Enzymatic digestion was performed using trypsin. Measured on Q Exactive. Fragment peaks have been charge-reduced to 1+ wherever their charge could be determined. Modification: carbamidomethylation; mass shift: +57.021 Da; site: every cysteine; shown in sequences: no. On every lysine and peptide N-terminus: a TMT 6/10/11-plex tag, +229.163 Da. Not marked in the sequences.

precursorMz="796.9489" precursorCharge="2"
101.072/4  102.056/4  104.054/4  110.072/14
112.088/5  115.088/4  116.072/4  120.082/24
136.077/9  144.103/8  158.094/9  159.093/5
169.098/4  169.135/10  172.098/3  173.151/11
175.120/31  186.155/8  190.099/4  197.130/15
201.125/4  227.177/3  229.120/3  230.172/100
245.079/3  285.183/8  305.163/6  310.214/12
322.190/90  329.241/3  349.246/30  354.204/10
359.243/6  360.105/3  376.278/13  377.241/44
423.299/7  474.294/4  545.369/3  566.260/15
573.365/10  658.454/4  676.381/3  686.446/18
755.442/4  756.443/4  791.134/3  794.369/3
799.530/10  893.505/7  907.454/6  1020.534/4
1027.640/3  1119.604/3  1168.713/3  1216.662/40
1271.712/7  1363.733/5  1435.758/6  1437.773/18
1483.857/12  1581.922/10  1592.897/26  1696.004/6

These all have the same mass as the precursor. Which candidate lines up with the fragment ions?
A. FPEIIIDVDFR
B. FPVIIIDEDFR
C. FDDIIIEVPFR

B, namely FPVIIIDEDFR.

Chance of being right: 0.99
Fragment assignments: {"imm. E": 102.056, "imm. R-NH3": 112.088, "imm. F": 120.082, "y1-NH3": 158.094, "internal-PV-CO": 169.135, "y1": 175.120, "internal-PV": 197.130, "internal-ID-CO": 201.125, "internal-II": 227.177, "internal-ID": 229.120, "whole tag": 230.172, "internal-DE": 245.079, "y2-NH3": 305.163, "internal-PVI": 310.214, "y2": 322.190, "a1": 349.246, "internal-DED": 360.105, "b1": 377.241, "internal-PVII": 423.299, "b2": 474.294, "a3": 545.369, "y4": 566.260, "b3": 573.365, "a4": 658.454, "b4": 686.446, "y6": 794.369, "b5": 799.530, "y7": 907.454, "y8": 1020.534, "b7": 1027.640, "y9": 1119.604, "y10": 1216.662, "b9": 1271.712, "p": 1592.897}